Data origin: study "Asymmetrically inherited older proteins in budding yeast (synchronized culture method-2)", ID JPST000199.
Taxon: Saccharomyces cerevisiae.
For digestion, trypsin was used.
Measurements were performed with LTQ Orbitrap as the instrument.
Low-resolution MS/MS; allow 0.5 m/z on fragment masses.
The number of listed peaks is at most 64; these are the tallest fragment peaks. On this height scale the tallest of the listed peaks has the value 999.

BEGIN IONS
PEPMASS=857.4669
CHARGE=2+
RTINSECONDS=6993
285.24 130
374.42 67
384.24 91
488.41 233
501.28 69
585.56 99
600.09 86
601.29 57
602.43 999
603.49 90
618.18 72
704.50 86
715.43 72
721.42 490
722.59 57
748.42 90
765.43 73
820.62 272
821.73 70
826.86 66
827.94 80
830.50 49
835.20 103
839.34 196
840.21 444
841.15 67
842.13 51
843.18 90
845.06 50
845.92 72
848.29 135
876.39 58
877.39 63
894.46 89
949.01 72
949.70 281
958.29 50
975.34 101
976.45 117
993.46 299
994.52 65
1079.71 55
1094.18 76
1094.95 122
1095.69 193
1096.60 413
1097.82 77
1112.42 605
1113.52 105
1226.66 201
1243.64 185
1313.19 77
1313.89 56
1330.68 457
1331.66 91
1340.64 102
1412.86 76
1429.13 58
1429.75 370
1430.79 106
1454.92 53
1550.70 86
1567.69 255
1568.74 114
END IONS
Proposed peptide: NGIVSFFEVLNNNIK(+6.02)
ID confidence: 0.99
Mods: a heavy SILAC label on K15
Calculated monoisotopic mass: 1712.9193 Da
Cleavages seen: 7 of 14
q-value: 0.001
Protein: Nucleolar pre-ribosomal-associated protein 1 (URB1, P34241)
Position in protein: 1680-1694
Protein's organism: Saccharomyces cerevisiae
Neutral mass: 1712.919 Da
Assignments: 721.42 [y6], 1330.68 [y11], 1096.60 [y9], 1429.75 [y12], 993.46 [b9], 949.70 [y8], 820.62 [y7], 1226.66 [y10-NH3], 1243.64 [y10], 848.29 [precursor-H2O++], 285.24 [b3], 976.45 [b9-NH3], 1430.79 [y12 isotope], 384.24 [b4], 1331.66 [y11 isotope], 748.42 [b7-NH3], 894.46 [b8], 1412.86 [y12-NH3], 765.43 [b7], 618.18 [b6], 715.43 [y12++], 821.73 [y7 isotope], 994.52 [b9 isotope], 877.39 [b8-NH3], 876.39 [b8-H2O], 722.59 [y6 isotope], 1079.71 [y9-NH3]